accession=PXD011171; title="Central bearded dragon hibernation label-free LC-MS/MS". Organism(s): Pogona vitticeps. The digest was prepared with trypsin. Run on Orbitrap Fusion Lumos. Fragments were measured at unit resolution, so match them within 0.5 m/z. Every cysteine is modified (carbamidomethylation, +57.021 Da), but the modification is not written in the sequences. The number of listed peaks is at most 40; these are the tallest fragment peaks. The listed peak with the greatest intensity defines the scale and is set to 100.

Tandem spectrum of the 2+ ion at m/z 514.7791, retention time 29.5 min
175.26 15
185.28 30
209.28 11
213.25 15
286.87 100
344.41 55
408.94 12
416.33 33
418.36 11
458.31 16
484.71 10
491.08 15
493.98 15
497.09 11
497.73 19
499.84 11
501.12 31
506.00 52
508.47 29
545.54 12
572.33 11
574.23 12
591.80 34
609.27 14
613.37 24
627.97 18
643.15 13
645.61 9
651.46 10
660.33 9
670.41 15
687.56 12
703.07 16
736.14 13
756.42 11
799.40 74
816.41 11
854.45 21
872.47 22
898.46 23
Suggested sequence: LVEDRPGSR - 0.98
Modifications: none | Calculated monoisotopic mass: 1027.5411 Da | Precursor mass error: +2.5 ppm | Matched intensity: 56% | Cleavages seen: 6 of 8 | From protein: Serine/arginine-rich splicing factor 4 isoform X1 (SRSF4, A0ABM5ES27) | Organism: Pogona vitticeps | Neutral mass: 1027.544 Da | Residues whose order the peaks leave open: P6-S8
Identified fragments:
y1: 175.26
a2: 185.28
b2: 213.25
y5^2: 286.87
y6^2: 344.41
y7^2: 408.94
y4: 416.33
y8^2: 458.31
precursor-18^2: 506.00
y5: 572.33
b5: 613.37
y6-17: 670.41
y6: 687.56
y7-17: 799.40
y7: 816.41
b8: 854.45